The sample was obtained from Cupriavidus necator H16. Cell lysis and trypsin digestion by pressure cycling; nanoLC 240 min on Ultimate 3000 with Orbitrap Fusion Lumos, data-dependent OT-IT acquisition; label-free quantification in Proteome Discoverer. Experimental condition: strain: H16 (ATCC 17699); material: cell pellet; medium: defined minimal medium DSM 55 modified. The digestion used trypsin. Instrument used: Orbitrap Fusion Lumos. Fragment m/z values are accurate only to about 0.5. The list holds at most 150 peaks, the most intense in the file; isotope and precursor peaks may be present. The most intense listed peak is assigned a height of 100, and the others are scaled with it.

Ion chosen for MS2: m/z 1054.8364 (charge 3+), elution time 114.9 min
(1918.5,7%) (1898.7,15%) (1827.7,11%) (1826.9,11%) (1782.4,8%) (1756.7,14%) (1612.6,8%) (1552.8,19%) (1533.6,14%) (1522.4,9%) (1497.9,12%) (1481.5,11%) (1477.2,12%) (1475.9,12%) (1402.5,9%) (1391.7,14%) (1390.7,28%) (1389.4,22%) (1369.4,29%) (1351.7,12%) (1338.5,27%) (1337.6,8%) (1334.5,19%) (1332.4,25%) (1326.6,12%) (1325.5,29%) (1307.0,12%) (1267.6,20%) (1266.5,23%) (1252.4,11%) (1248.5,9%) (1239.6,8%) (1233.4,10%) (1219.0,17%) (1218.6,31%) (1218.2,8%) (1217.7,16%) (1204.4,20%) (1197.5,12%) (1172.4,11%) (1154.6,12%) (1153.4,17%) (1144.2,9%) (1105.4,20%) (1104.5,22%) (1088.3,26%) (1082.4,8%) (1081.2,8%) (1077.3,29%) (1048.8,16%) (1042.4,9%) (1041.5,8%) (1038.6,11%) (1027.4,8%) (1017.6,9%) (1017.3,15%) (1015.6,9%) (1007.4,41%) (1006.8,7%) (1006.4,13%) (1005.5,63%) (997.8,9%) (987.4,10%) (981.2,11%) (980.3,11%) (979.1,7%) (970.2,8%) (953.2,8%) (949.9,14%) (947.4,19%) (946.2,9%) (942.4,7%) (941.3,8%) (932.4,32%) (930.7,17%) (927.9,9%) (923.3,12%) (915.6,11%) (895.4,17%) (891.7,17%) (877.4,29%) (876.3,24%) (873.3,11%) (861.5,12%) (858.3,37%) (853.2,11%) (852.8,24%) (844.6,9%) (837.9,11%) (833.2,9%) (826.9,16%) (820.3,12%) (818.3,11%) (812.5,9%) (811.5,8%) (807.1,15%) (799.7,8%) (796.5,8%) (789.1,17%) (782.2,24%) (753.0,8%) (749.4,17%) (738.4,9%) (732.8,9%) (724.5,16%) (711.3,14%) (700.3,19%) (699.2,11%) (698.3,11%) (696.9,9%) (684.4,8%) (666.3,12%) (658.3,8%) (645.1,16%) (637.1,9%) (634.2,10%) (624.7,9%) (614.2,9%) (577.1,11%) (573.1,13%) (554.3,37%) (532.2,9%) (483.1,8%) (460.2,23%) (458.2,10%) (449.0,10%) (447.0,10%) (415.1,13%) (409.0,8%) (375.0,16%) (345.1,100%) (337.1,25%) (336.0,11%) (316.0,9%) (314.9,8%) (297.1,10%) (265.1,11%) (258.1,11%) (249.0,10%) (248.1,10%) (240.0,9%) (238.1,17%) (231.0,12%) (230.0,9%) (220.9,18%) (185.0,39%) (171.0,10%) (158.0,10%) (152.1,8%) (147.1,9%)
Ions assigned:
345.1  y3
1005.5  y9
185.0  a2
858.3  y8-H2O
876.3  y8
1266.5  b12
460.2  y4
1104.5  y10
1267.6  b12 iso1
1552.8  y14
1217.7  y11 or b23^2+
711.3  y7-H2O
1006.4  y9 iso1
573.1  y5
1475.9  y28^2+
698.3  b7
987.4  y9-H2O
248.1  y2
1144.2  b22^2+
147.1  y1
1337.6  b13
1041.5  y20^2+
Possible sequences: {"VIEGKGNYGYNAASGEYGDLVEM[+15.9949]GVLDPTK": 0.99}
Monoisotopic mass: 3161.4863 Da; Error: +0.3 ppm; Intensity explained: 23%; Backbone bonds with an ion: 14 of 29; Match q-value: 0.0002; Protein match: Chaperonin GroEL (groEL, Q0KDR7); Protein positions: 469-498; Protein's organism: Cupriavidus necator; Precursor neutral mass: 3161.487 Da; Residues whose order the peaks leave open: V1-I2, E3-N7, Y8-Y10, N11-A12, S14-E16, Y17-L20, M23-V25